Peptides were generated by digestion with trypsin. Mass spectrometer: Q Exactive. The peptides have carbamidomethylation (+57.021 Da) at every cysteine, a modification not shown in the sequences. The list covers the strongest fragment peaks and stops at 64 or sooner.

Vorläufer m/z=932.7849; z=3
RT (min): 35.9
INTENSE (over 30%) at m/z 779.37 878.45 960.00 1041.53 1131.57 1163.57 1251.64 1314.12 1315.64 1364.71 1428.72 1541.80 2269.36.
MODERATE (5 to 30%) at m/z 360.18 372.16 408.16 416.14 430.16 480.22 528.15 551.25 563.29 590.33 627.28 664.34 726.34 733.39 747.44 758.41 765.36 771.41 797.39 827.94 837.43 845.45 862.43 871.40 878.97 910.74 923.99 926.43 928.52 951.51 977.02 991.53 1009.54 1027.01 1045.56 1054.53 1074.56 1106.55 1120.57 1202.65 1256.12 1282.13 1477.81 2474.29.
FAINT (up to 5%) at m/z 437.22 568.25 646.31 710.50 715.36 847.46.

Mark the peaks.
y_4 = 480.22, y_5 = 627.28, y_6 = 726.34, y_7 = 797.39, y_8 = 926.43, y_9 = 1054.53, y_11 = 1315.64, y_12 = 1428.72, y_13 = 1541.80, y_13 2+ = 771.41, y_14 2+ = 827.94, y_16 2+ = 960.00, y_17 2+ = 1041.53, y_19 2+ = 1163.57, y_21 2+ = 1256.12, y_5-CH4SO = 563.29, y_7-CH4SO = 733.39, y_7-H2O = 779.37, y_8-CH4SO = 862.43, y_11-CH4SO = 1251.64, y_13-CH4SO = 1477.81, y_17-CH4SO 2+ = 1009.54, y_19-CH4SO 2+ = 1131.57, b_6-H2O = 568.25, b_18-H2O 2+ = 1027.01, DGQD internal = 416.14

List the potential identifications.
* AVDGQDEYYTLILNFKEAVFGM[+15.9949]EK (99%)

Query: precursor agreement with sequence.
With a calculated m/z of 932.7861, the error comes to -1.3 ppm.

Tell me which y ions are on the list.
y4, y5, y6, y7, y8, y9, y11, y12, y13, y14, y16, y17, y19 and y21.